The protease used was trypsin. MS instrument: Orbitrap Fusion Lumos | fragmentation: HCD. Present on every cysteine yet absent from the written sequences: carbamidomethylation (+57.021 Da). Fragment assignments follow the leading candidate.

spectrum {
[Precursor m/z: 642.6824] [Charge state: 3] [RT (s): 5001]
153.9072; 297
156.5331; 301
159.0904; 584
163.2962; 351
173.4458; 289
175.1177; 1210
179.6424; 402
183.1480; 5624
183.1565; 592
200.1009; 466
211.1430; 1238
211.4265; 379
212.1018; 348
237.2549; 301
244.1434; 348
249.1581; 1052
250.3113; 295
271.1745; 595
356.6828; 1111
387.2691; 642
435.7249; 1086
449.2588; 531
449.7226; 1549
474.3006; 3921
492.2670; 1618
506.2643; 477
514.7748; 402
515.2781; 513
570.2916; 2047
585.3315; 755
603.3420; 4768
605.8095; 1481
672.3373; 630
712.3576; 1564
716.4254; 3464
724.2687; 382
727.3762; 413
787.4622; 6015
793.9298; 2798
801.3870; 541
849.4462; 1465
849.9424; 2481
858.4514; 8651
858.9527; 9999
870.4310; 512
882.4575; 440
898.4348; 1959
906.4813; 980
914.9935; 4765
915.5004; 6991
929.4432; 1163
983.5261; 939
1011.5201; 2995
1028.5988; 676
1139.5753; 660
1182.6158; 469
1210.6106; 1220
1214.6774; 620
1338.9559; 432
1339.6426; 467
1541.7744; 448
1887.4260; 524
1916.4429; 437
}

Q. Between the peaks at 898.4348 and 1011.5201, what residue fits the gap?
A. Observed difference: 113.0853. Matching residue: leucine or isoleucine (L/I). Residue mass: 113.0841.

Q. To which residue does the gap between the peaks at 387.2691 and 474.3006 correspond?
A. Peak-to-peak difference 87.0315; matches serine (S), residue mass 87.0320.

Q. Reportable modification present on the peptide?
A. Negative.

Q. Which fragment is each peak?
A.
175.12: y1 +R
387.27: y3 +VI
474.30: y4 +S
603.34: y5 +E
716.43: y6 +I
787.46: y7 +A
1028.60: y9 +LQ
1214.68: y10 +W
793.93: y13²⁺ +TRD
858.45: y14²⁺ +E
914.99: y15²⁺ +I
211.14: b2 +PI
712.36: b6
356.68: b6²⁺
898.43: b7 +W
449.72: b7²⁺
1011.52: b8 +L
506.26: b8²⁺
1139.58: b9 +Q
570.29: b9²⁺
1210.61: b10 +A
605.81: b10²⁺
271.17: y2-NH3
585.33: y5-H2O
449.26: y8-H2O²⁺
849.45: y14-H2O²⁺
849.94: y14-NH3²⁺
906.48: y15-NH3²⁺
183.15: a2
983.53: a8
1182.62: a10
200.10: int. QA
159.09: W immonium
858.95: y14²⁺ M+1
915.50: y15²⁺ M+1

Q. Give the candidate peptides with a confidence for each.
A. {"PIETRDWLQAIESVIR": "very strong"}

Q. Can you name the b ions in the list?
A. b2, b6, b7, b8, b9 and b10.